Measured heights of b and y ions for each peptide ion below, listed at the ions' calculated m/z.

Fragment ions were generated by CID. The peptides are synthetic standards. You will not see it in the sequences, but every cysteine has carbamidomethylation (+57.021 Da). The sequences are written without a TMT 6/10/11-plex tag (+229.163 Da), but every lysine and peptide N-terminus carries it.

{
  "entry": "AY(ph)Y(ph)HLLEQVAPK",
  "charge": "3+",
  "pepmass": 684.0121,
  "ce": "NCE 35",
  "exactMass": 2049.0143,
  "mzs": [376.276, 462.666, 473.328, 519.208, 544.366, 575.750, 632.385, 640.272, 643.434, 704.301, 753.835, 771.493, 789.354, 837.880, 900.535, 924.326, 1013.619, 1037.410, 1150.494, 1279.536],
  "intensities": [16, 13, 71, 25, 50, 26, 2, 43, 19, 60, 100, 11, 87, 3, 13, 4, 5, 3, 3, 2],
  "label": ["y1", "b4++", "y2", "b5++", "y3", "b6++", "y9++", "b7++", "y4", "b8++", "b9++", "y5", "b10++", "b11++", "y6", "b4", "y7", "b5", "b6", "b7"]
}

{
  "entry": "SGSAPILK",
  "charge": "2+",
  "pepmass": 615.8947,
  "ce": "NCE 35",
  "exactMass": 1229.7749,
  "mzs": [317.202, 374.224, 376.276, 385.771, 457.797, 461.256, 489.360, 532.293, 602.444, 629.346, 699.497, 742.430, 770.534, 855.514, 857.566, 914.587],
  "intensities": [10, 8, 45, 1, 3, 32, 29, 64, 8, 5, 100, 26, 22, 31, 9, 19],
  "label": ["b1", "b2", "y1", "y5++", "y7++", "b3", "y2", "b4", "y3", "b5", "y4", "b6", "y5", "b7", "y6", "y7"]
}

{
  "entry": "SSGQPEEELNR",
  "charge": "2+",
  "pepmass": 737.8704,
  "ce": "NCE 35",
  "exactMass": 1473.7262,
  "mzs": [289.162, 317.202, 402.246, 404.234, 443.717, 461.256, 531.289, 589.314, 660.331, 686.367, 789.374, 815.410, 886.427, 944.452, 1014.485, 1071.506, 1073.495, 1158.539, 1186.579, 1300.622],
  "intensities": [7, 13, 27, 10, 1, 18, 40, 100, 46, 3, 4, 44, 76, 45, 3, 17, 42, 24, 13, 22],
  "label": ["y2", "b1", "y3", "b2", "y7++", "b3", "y4", "b4", "y5", "b5", "y6", "b6", "y7", "b7", "y8", "y9", "b8", "y10", "b9", "b10"]
}

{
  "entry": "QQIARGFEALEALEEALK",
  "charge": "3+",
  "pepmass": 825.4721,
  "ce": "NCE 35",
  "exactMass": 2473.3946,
  "mzs": [358.229, 376.276, 413.758, 486.287, 489.360, 501.805, 515.803, 560.397, 566.327, 580.325, 599.371, 615.843, 658.387, 670.409, 672.385, 689.440, 722.908, 736.907, 772.425, 796.443, 818.482, 826.510, 828.967, 883.531, 893.488, 903.004, 931.566, 938.523, 958.010, 993.528, 995.065, 1002.603, 1030.599, 1050.070, 1059.094, 1131.646, 1159.642, 1230.679, 1244.730, 1315.767, 1343.763, 1472.806, 1543.843, 1656.927],
  "intensities": [4, 50, 3, 4, 50, 1, 3, 47, 4, 15, 4, 14, 7, 4, 18, 50, 10, 54, 61, 3, 18, 2, 15, 1, 34, 2, 21, 4, 29, 100, 55, 22, 2, 60, 7, 8, 50, 3, 2, 5, 4, 4, 3, 1],
  "label": ["b1", "y1", "b5++", "b2", "y2", "y7++", "b7++", "y3", "y8++", "b8++", "b3", "b9++", "y10++", "b4", "b10++", "y4", "y11++", "b11++", "b12++", "y12++", "y5", "b5", "b13++", "b6", "b14++", "y14++", "y6", "y15++", "b15++", "b16++", "y16++", "y7", "b7", "b17++", "y17++", "y8", "b8", "b9", "y9", "y10", "b10", "b11", "b12", "b13"]
}

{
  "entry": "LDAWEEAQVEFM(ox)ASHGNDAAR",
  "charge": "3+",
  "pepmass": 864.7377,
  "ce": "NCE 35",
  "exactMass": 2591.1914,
  "mzs": [317.193, 343.254, 370.675, 414.191, 432.220, 449.710, 458.281, 529.318, 546.263, 596.762, 603.284, 661.283, 710.817, 715.398, 740.343, 810.365, 827.375, 874.886, 898.413, 939.408, 973.483, 995.464, 1023.975, 1032.447, 1044.520, 1045.448, 1067.966, 1080.997, 1125.479, 1138.510, 1172.578, 1174.029, 1192.516, 1209.547, 1271.647, 1321.559, 1400.690, 1420.627, 1547.758],
  "intensities": [21, 37, 16, 11, 5, 16, 26, 21, 11, 21, 53, 21, 21, 58, 63, 37, 95, 11, 53, 11, 42, 16, 16, 21, 42, 37, 32, 11, 16, 100, 63, 21, 21, 37, 26, 21, 32, 5, 5],
  "label": ["y3", "b1", "y7++", "y8++", "y4", "y9++", "b2", "b3", "y5", "y11++", "y6", "y12++", "y13++", "b4", "y7", "y15++", "y8", "y16++", "y9", "y17++", "b6", "b15++", "b16++", "y18++", "b7", "y10", "y19++", "b17++", "y20++", "b18++", "b8", "b19++", "y11", "b20++", "b9", "y12", "b10", "y13", "b11"]
}

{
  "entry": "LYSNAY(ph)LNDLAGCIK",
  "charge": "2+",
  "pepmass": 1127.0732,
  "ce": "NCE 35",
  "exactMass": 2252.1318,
  "mzs": [343.254, 376.276, 489.360, 506.318, 593.350, 649.390, 706.412, 707.393, 777.449, 778.430, 874.418, 890.533, 955.950, 1005.560, 1021.459, 1119.603, 1134.543, 1232.687, 1248.586, 1363.613, 1475.717, 1476.697, 1546.754, 1547.734, 1604.756, 1660.797, 1747.829, 1764.786, 1877.871, 1910.892],
  "intensities": [10, 24, 11, 21, 11, 8, 36, 34, 32, 27, 2, 100, 2, 16, 25, 8, 8, 24, 13, 60, 13, 21, 15, 26, 6, 9, 17, 6, 16, 10],
  "label": ["b1", "y1", "y2", "b2", "b3", "y3", "y4", "b4", "y5", "b5", "y13++", "y6", "y14++", "y7", "b6", "y8", "b7", "y9", "b8", "b9", "y10", "b10", "y11", "b11", "b12", "y12", "y13", "b13", "b14", "y14"]
}